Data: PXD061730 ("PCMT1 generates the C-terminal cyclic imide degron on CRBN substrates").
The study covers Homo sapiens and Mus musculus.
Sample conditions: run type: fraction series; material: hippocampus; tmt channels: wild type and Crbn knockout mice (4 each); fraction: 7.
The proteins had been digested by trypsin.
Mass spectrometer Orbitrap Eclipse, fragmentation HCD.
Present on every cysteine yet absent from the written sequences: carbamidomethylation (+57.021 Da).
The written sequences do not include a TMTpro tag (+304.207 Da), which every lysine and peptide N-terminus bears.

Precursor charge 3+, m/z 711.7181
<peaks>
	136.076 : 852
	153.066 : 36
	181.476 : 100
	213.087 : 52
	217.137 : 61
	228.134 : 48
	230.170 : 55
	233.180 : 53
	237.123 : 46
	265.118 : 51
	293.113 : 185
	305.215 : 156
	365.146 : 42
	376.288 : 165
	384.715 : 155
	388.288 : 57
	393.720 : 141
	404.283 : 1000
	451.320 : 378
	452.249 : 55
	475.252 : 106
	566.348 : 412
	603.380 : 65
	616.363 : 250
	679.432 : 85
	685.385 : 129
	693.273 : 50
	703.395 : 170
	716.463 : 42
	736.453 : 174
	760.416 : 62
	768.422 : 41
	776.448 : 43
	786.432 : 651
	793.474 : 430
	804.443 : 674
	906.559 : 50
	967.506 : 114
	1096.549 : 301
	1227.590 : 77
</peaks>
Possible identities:
  VPDSTYEMIGGLDK [99%]
Elemental formula: C82[13C]14H155N17[15N]4O30S
Theoretical neutral mass: 2132.1321 Da
Mass error: +0.2 ppm
Share of listed intensity explained: 86%
Bonds covered: 12 of 13
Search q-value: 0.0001
Observed mass: 2132.132 Da
Order taken from the database: P2-D3
Matched peaks: immonium Y 136.076, PD internal 213.087, IGG internal 228.134, TY-CO internal 237.123, TY internal 265.118, YE internal 293.113, intact tag 305.215, a1 376.288, b1 404.283, y1 451.320, y2 566.348, b3 616.363, y3 679.432, b4-H2O 685.385, PDSTYE internal 693.273, b4 703.395, y4 736.453, y5-NH3 776.448, b5-H2O 786.432, y5 793.474, b5 804.443, y6 906.559, b6 967.506, b7 1096.549, b8 1227.590